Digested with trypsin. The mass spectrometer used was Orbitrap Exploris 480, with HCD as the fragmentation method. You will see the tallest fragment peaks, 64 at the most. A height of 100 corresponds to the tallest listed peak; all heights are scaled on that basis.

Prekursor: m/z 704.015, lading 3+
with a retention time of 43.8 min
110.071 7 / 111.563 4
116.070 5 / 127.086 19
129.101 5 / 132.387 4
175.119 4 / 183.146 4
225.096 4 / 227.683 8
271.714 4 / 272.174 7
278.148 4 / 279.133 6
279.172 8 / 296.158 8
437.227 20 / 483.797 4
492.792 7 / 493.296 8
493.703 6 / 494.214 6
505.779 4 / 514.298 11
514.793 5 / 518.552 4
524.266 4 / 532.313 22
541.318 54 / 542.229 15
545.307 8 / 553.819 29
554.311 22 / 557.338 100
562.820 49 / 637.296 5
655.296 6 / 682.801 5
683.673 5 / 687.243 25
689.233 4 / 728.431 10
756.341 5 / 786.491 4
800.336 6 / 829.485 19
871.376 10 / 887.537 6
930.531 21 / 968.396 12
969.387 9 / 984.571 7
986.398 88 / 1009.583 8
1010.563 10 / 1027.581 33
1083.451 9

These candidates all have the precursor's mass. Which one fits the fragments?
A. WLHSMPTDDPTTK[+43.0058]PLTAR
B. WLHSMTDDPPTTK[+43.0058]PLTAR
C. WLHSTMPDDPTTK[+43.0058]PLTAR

Pick B, WLHSMTDDPPTTK[+43.0058]PLTAR.

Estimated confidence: good
Peak labels: y5 557.34, b8 986.40, y10 2+ 562.82, y9 1027.58, y10-H2O 2+ 553.82, y10-NH3 2+ 554.31, y8 930.53, b3 437.23, y7 829.49, b9 2+ 542.23, b8-H2O 968.40, y9 2+ 514.30, y9-NH3 1010.56, b7 871.38, y6 728.43, b9 1083.45, y5 2+ 279.17, int(PPT) 296.16, y9-H2O 1009.58, immonium H 110.07, a2 272.17, b8 2+ 493.70, b5 655.30, b5-H2O 637.30, b12-H2O 2+ 682.80, b6 756.34, int(PPT-H2O) 278.15, int(HS) 225.10, y1 175.12, b4 524.27, y9-NH3 2+ 505.78